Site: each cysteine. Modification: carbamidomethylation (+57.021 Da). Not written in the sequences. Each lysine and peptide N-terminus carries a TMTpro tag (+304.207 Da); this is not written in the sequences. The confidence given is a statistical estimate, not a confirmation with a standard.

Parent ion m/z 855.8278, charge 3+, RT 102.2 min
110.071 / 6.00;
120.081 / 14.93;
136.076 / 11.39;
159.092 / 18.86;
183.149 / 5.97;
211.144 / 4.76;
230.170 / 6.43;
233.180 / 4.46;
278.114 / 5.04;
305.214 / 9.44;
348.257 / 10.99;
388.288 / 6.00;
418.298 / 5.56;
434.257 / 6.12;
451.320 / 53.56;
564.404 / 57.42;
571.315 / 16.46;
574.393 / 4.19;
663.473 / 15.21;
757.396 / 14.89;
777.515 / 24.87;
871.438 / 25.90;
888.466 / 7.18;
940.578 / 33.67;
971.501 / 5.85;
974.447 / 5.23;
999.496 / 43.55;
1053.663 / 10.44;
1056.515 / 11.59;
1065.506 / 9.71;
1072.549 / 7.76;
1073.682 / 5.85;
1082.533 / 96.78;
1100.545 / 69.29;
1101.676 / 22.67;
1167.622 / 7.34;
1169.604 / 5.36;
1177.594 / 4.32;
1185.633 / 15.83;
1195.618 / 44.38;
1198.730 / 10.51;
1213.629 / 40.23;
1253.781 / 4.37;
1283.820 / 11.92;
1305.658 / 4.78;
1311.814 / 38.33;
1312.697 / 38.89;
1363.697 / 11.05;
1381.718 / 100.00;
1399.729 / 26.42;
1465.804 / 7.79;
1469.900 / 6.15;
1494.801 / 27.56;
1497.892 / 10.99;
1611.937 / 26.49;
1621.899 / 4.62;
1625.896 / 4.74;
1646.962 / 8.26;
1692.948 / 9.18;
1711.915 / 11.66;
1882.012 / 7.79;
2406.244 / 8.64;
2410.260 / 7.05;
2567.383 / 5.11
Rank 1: EHWNQTIVSLIYNVLK, firm, 99%
Modifications: only the fixed ones | Formula: C107[13C]14H191N25[15N]4O31 | Error: +0.1 ppm | Backbone bonds with an ion: 15 of 15 | Order taken from the database: none
Fragment matches: {"1381.718": "b9-H2O", "1082.533": "b6-H2O", "1100.545": "b6", "564.404": "y2", "451.320": "y1", "1195.618": "b7-H2O", "999.496": "b5", "1213.629": "b7", "1312.697": "b8", "940.578": "y5", "1494.801": "b10-H2O", "1399.729": "b9", "871.438": "b4", "777.515": "y4", "159.092": "Imm-W", "571.315": "b2", "1185.633": "a7", "663.473": "y3", "757.396": "b3", "136.076": "Imm-Y", "1053.663": "y6", "305.214": "intact tag", "1072.549": "a6", "434.257": "b1", "110.071": "Imm-H", "971.501": "a5", "278.114": "internal YN", "1625.896": "b11", "1253.781": "y8"}

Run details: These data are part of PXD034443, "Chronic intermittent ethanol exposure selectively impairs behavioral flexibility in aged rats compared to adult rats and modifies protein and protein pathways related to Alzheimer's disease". The sample originates from Rattus norvegicus. The sample: material: hippocampus; time: aged (70 weeks old at start); tmt mix: ethanol gavage and water gavage rats; fraction: 17. Protease: trypsin. Measurements were performed with Q Exactive HF as the instrument.